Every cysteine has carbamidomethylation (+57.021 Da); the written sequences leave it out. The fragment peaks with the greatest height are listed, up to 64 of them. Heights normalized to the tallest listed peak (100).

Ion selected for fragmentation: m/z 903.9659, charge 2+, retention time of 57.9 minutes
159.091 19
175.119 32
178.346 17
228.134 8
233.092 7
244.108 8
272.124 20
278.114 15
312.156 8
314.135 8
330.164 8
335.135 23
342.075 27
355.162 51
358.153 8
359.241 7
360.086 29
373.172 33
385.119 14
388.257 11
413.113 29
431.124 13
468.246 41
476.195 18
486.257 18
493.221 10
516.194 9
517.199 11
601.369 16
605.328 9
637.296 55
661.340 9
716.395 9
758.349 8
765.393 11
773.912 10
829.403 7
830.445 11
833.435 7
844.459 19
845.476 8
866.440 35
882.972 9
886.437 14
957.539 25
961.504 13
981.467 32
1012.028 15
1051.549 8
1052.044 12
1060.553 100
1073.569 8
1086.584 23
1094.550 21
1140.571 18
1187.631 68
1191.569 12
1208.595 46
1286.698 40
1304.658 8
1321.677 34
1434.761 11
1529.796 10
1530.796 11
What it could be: {"(+43.01)-VETLLNLDTKPYSDR": 0.85, "other": 0.15}
Mods: carbamylation on the N-terminus
Monoisotopic mass: 1805.9159 Da
Error: +0.7 ppm
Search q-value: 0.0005
Fragment annotation: 175.119: y1 | 272.124: b2 | 312.156: internal LDT-H2O | 330.164: internal LDT | 355.162: b3-H2O | 373.172: b3 | 468.246: b4-H2O | 486.257: b4 | 637.296: y5 | 661.340: y11^2+ | 765.393: y6 | 866.440: y7 | 981.467: y8 | 1094.550: y9 | 1191.569: y10-NH3 | 1208.595: y10 | 1304.658: y11-NH3 | 1321.677: y11 | 1434.761: y12

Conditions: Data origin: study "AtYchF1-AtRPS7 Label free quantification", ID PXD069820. Sample species: Arabidopsis thaliana. Sample details: material: whole seedlings; time: 11 days old. Cleaved with trypsin. Fragment spectra were generated by HCD and measured on Orbitrap Fusion Lumos.